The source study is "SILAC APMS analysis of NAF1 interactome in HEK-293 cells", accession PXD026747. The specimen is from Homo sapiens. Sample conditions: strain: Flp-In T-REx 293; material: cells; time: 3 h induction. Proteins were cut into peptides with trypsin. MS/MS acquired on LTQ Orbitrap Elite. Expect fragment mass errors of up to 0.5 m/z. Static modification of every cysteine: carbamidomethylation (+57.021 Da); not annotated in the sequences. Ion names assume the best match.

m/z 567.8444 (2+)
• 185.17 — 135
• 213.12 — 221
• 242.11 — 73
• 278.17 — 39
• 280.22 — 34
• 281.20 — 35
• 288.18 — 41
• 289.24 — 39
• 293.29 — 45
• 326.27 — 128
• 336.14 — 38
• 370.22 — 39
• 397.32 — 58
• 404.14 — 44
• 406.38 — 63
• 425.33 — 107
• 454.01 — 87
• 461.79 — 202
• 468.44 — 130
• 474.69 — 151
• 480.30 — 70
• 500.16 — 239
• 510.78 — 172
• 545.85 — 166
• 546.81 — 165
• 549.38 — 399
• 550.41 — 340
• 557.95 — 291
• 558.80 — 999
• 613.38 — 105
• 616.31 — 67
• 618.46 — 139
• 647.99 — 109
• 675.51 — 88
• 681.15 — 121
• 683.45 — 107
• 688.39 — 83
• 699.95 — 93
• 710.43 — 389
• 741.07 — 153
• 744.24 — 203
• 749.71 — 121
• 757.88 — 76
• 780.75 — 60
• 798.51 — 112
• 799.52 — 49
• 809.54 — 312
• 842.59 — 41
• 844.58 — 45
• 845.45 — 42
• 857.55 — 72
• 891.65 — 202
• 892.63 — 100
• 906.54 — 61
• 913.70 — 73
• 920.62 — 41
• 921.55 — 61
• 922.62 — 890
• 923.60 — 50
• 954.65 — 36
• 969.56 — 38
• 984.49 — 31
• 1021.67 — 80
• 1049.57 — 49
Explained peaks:
- precursor-18^2, 558.80
- y8, 922.62
- y6, 710.43
- y7, 809.54
- b2, 213.12
- y8^2, 461.79
- a2, 185.17
- b3, 326.27
- b4, 425.33
- y9, 1021.67
- y4, 480.30
- a4, 397.32
- y8 13C, 923.60
- b9, 954.65
- y2, 280.22
Assignment: IVLVDDSIVR(+6.02) (0.99)
Precursor error: -0.8 ppm | Explained intensity: 42% | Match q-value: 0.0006 | Source protein: Amidophosphoribosyltransferase (PPAT, Q06203) | Position in protein: 385-394